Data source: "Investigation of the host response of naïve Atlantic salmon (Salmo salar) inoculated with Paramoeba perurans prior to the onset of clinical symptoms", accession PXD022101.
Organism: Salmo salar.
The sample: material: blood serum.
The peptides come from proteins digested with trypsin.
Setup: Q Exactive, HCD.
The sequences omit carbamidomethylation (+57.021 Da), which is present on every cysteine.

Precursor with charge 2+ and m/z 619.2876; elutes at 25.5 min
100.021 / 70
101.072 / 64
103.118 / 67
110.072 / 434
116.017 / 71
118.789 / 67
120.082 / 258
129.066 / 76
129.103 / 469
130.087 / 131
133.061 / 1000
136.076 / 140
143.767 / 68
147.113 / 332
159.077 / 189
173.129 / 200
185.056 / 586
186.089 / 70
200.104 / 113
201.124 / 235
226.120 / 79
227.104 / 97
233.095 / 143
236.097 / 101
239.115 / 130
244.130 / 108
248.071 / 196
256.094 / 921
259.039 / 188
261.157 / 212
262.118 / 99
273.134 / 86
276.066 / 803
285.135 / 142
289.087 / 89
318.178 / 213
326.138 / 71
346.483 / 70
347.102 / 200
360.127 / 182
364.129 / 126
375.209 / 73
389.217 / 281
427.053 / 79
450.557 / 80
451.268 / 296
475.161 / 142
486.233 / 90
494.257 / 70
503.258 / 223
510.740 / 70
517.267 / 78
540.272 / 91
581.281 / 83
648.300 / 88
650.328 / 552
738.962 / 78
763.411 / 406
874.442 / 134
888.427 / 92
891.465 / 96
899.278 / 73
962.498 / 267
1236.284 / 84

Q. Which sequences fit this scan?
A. {"DCAQIFNAGNK": "firm, 99%"}

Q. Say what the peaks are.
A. {"y(1)": 147.113, "y(2)": 261.157, "y(3)": 318.178, "y(4)": 389.217, "y(5)": 503.258, "y(6)": 650.328, "y(7)": 763.411, "y(8)": 891.465, "y(9)": 962.498, "b(2)": 276.066, "b(3)": 347.102, "b(4)": 475.161, "y(1)-H2O": 129.103, "y(1)-NH3": 130.087, "y(2)-NH3": 244.130, "y(5)-NH3": 486.233, "y(8)-NH3": 874.442, "a(2)": 248.071, "immonium Q": 101.072, "immonium F": 120.082}